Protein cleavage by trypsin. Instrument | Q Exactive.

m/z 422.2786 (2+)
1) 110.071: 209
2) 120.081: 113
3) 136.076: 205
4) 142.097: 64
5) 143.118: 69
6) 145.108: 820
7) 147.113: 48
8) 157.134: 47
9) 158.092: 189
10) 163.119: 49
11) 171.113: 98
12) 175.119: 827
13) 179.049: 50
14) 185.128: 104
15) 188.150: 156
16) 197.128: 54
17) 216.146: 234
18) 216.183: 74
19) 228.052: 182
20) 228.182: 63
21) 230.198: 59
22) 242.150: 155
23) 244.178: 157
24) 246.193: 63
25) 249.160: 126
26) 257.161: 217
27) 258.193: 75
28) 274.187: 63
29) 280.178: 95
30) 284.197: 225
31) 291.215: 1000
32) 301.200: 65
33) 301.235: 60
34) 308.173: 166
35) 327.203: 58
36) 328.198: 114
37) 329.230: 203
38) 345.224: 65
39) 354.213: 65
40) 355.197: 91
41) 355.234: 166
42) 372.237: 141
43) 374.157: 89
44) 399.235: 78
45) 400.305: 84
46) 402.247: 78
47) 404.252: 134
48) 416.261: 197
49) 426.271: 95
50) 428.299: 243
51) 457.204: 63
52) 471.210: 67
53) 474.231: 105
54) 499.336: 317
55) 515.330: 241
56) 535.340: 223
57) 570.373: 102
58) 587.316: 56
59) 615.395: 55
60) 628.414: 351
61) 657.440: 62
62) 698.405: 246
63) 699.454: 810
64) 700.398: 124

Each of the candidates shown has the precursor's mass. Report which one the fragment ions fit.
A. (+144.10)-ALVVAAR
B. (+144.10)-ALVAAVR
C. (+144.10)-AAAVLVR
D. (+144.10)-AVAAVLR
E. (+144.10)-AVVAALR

B

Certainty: 99%
Fragment assignments:
* 175.119 = y1+
* 274.187 = y2+
* 345.224 = y3+
* 416.261 = y4+
* 515.330 = y5+
* 628.414 = y6+
* 216.146 = b1+
* 329.230 = b2+
* 428.299 = b3+
* 499.336 = b4+
* 570.373 = b5+
* 158.092 = y1-NH3+
* 257.161 = y2-NH3+
* 328.198 = y3-NH3+
* 399.235 = y4-NH3+
* 188.150 = a1+
* 301.235 = a2+
* 400.305 = a3+
* 242.150 = internal-VAA
* 284.197 = internal-LVA
* 355.234 = internal-LVAA
* 145.108 = cleaved tag